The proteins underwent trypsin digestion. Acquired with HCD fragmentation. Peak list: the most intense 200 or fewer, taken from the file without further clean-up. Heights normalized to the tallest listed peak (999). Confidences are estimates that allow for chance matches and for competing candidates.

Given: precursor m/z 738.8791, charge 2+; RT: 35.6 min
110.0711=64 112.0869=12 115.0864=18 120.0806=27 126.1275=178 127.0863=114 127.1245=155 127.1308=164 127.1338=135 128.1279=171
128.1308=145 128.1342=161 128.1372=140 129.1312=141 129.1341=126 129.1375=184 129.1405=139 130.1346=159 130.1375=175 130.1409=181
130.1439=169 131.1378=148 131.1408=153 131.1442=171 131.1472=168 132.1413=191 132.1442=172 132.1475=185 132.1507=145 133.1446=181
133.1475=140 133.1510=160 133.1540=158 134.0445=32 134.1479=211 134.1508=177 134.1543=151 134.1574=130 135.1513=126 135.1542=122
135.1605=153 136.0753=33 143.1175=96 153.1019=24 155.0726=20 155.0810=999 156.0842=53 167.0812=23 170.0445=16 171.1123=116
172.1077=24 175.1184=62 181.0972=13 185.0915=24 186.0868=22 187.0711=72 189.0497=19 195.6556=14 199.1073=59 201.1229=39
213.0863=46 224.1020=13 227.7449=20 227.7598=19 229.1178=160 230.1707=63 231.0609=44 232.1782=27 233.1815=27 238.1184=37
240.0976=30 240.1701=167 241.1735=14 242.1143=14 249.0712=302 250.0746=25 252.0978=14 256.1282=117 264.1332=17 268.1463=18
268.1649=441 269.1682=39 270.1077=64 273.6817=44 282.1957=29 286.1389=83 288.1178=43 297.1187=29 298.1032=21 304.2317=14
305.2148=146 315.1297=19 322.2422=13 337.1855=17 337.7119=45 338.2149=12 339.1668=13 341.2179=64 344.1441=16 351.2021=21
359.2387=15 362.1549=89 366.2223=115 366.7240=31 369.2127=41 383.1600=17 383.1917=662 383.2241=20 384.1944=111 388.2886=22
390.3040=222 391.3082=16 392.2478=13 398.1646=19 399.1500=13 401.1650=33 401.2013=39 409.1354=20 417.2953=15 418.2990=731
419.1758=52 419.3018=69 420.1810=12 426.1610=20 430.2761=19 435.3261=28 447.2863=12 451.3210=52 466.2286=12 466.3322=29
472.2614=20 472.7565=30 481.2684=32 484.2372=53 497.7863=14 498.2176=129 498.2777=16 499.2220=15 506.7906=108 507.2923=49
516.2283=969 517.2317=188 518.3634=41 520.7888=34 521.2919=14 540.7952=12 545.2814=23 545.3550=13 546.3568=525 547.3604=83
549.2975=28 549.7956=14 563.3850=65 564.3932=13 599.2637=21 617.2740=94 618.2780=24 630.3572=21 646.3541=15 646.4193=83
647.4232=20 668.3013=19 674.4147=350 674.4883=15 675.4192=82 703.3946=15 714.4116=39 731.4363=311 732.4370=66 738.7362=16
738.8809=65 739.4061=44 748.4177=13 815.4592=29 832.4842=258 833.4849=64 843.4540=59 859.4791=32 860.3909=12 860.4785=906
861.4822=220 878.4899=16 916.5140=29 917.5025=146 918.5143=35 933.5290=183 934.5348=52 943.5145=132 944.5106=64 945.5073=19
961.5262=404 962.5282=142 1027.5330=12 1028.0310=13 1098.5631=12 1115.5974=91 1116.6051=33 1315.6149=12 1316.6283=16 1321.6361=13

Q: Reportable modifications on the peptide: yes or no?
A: Yes, namely a TMTpro tag on the N-terminus.

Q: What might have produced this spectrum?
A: [+304.2071]-IQQGETPGLDD
Chance of being right: 99%

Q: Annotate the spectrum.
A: 126.13 reporter, 127.09 PG-CO internal, 127.12 reporter, 127.13 reporter, 127.13 reporter, 128.13 reporter, 128.13 reporter, 128.13 reporter, 128.14 reporter, 129.13 reporter, 129.13 reporter, 129.14 reporter, 129.14 reporter, 130.13 reporter, 130.14 reporter, 130.14 reporter, 130.14 reporter, 131.14 reporter, 131.14 reporter, 131.14 reporter, 131.15 reporter, 132.14 reporter, 132.14 reporter, 132.15 reporter, 132.15 reporter, 133.14 reporter, 133.15 reporter, 133.15 reporter, 133.15 reporter, 134.15 reporter, 134.15 reporter, 134.15 reporter, 134.16 reporter, 135.15 reporter, 135.15 reporter, 135.16 reporter, 143.12 GL-CO internal, 155.08 PG internal, 156.08 PG internal iso1, 171.11 GL internal, 181.10 TP-H2O internal, 186.09 QG internal, 187.07 GE internal, 199.11 TP internal, 201.12 LD-CO internal, 229.12 LD internal, 231.06 y2-H2O, 238.12 TPG-H2O internal, 249.07 y2, 250.07 y2 iso1, 256.13 TPG internal, 268.16 PGL internal, 269.17 PGL internal iso1, 270.11 GET-H2O internal, 286.14 GLD internal, 288.12 GET internal, 297.12 QGE-H2O internal, 305.21 cleaved tag, 315.13 QGE internal, 344.14 y3-H2O, 362.15 y3, 369.21 TPGL internal, 383.19 PGLD internal, 384.19 PGLD internal iso1, 390.30 a1, 391.31 a1 iso1, 401.17 y4-H2O, 418.30 b1, 419.18 y4, 419.30 b1 iso1, 420.18 y4 iso1, 498.22 y5-H2O, 499.22 y5-H2O iso1, 516.23 y5, 517.23 y5 iso1, 518.36 a2, 546.36 b2, 547.36 b2 iso1, 599.26 y6-H2O, 617.27 y6, 618.28 y6 iso1, 646.42 a3, 647.42 a3 iso1, 674.41 b3, 675.42 b3 iso1, 714.41 b4-NH3, 731.44 b4, 732.44 b4 iso1, 738.88 p++, 832.48 a5, 833.48 a5 iso1, 843.45 b5-NH3, 860.48 b5, 861.48 b5 iso1, 933.53 a6, 934.53 a6 iso1, 943.51 b6-H2O, 944.51 b6-H2O iso1, 945.51 b6-H2O iso2, 961.53 b6, 962.53 b6 iso1, 1098.56 b8-NH3, 1115.60 b8, 1116.61 b8 iso1

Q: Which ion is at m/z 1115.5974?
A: The m/z 1115.5974 peak is b8, meaning the first 8 residues (IQQGETPG), charge 1+.

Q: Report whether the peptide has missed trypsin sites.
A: It has none.

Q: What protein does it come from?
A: Zinc finger protein 143 (ZNF143, P52747), residues 628 to 638.

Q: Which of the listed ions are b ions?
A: b1, b2, b3, b4, b5, b6 and b8.